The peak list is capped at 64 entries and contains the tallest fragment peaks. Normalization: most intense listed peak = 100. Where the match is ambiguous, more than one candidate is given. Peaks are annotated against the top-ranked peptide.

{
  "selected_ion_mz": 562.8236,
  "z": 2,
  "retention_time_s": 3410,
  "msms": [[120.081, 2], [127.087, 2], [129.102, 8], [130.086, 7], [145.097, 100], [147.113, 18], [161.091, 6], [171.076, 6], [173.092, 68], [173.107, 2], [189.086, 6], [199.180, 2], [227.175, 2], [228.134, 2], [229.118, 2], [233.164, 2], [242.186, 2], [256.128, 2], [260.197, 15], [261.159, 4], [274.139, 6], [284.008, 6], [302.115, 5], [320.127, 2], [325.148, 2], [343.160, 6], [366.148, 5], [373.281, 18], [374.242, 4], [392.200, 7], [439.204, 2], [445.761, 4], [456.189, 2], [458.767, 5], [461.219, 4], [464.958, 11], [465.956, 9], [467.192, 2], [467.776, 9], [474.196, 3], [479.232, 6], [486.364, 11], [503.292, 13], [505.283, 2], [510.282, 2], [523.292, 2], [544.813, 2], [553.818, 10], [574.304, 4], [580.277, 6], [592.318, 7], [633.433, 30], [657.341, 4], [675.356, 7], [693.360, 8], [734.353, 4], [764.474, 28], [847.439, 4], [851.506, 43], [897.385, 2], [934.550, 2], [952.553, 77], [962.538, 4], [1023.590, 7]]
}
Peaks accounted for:
147.113 y1
260.197 y2
373.281 y3
486.364 y4
633.433 y5
764.474 y6
851.506 y7
952.553 y8
1023.590 y9
173.092 b2
274.139 b3
129.102 y1-H2O
130.086 y1-NH3
242.186 y2-H2O
934.550 y8-H2O
467.776 y8-H2O²⁺
503.292 y9-H2O²⁺
256.128 b3-H2O
343.160 b4-H2O
734.353 b7-H2O
847.439 b8-H2O
145.097 a2
553.818 precursor-H2O²⁺
161.091 int. TS-CO
171.076 int. TS-H2O
189.086 int. TS
199.180 int. LL-CO
227.175 int. LL
233.164 int. FL-CO
261.159 int. FL
302.115 int. TSM-H2O
320.127 int. TSM
366.148 int. SMF
374.242 int. FLL
392.200 int. MFL
467.192 int. TSMF
479.232 int. SMFL
505.283 int. MFLL
120.081 Imm-F
Hits:
* TATSMFLLLK (0.99)
Modifications: none
Chemical formula: C52H89N11O14S
Protein match: Natural cytotoxicity triggering receptor 1 (NCR1, O76036)
Species: Homo sapiens
Observed mass: 1123.633 Da
Stretches of unproven order: none

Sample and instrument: The sample analysed here came from Homo sapiens. Acquired with HCD fragmentation.